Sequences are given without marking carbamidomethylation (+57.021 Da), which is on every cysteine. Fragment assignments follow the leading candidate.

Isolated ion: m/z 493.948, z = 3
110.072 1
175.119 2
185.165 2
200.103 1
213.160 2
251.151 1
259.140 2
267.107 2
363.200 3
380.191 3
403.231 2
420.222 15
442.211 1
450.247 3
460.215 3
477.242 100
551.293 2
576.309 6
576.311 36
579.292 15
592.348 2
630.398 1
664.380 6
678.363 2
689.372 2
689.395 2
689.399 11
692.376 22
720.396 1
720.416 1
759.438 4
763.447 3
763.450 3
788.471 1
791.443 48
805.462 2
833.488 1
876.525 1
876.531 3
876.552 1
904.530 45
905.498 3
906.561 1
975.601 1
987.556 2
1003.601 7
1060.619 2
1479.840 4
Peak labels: 477.242 -> y5 | 791.443 -> b7 | 904.530 -> b8 | 576.311 -> y6 | 692.376 -> b6 | 420.222 -> y4 | 579.292 -> b5 | 1003.601 -> b9 | 664.380 -> a6 | 1479.840 -> precursor | 763.447 -> a7 | 380.191 -> internal IHE | 450.247 -> b4 | 876.531 -> a8 | 460.215 -> y5-NH3 | 363.200 -> y3 | 1060.619 -> b10 | 213.160 -> internal IV | 551.293 -> a5 | 175.119 -> y1 | 185.165 -> internal IV-CO | 689.395 -> y7 | 259.140 -> y2-NH3 | 251.151 -> internal IH | 200.103 -> b2 | 975.601 -> a9 | 110.072 -> H immonium | 788.471 -> y8
Putative IDs:
- AQIHEIVLVGGSTR: 0.99
Calculated mass: 1478.8205 Da
Precursor neutral mass: 1478.822 Da
Order not shown by the fragments: A1-Q2, I3-H4, S12-T13

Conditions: The sample was obtained from Schistosoma haematobium. Recorded for this sample: strain: Egyptian strain. Protease used: trypsin. Acquired on TripleTOF 5600.